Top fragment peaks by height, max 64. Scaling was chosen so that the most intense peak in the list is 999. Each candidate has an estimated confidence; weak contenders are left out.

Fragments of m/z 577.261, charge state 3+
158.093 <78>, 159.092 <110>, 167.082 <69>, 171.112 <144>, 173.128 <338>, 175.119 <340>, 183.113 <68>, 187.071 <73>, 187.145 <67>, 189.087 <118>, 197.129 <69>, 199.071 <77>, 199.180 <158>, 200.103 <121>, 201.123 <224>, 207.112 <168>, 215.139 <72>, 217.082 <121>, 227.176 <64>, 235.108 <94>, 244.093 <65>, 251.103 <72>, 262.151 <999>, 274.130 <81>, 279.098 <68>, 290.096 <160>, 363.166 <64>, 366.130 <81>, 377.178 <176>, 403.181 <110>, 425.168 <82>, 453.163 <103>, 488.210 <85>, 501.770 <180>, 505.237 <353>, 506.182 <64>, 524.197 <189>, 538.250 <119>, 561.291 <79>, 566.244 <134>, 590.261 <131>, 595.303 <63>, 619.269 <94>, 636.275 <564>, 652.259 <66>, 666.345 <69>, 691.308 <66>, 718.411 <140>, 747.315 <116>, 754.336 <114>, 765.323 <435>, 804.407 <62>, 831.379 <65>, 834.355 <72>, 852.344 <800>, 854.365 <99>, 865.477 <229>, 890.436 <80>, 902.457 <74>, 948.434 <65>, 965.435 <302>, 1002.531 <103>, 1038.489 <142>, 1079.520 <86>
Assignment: ISSDYAQLSEMQDSR
Chance of being right: 99%
Other candidates: none in contention
Modifications: none | Share of listed intensity explained: 68% | Cleavages seen: 11 of 14 | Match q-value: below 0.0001 | Source protein: RNA polymerase sigma factor RpoD (rpoD, Q5LSL7) | Residues: 259-273 | Protein's organism: Ruegeria pomeroyi | Residues the ladder does not order: I1-S2, S3-D4, A6-Q7
What each peak is: 175.12 y1+, 262.15 y2+, 377.18 y3+, 505.24 y4+, 636.28 y5+, 765.32 y6+, 852.34 y7+, 965.44 y8+, 201.12 b2+, 403.18 b4+, 566.24 b5+, 158.09 y1-NH3+, 488.21 y4-NH3+, 747.32 y6-H2O+, 538.25 y9-H2O++, 183.11 b2-H2O+, 619.27 b6-H2O+, 948.43 b9-NH3+, 173.13 a2+, 189.09 internal SE-CO, 199.07 internal SE-H2O, 200.10 internal AQ, 207.11 internal YA-CO, 217.08 internal SE, 235.11 internal YA, 244.09 internal QD, 251.10 internal DY-CO, 279.10 internal DY, 290.10 internal SSD, 363.17 internal YAQ, 366.13 internal SDY, 453.16 internal SSDY

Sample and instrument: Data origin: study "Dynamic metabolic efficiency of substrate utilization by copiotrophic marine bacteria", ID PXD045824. Organisms in this study: Alteromonas macleodii and Ruegeria pomeroyi DSS-3. Proteolytic enzyme: trypsin. Mass spectrometer: Orbitrap Fusion.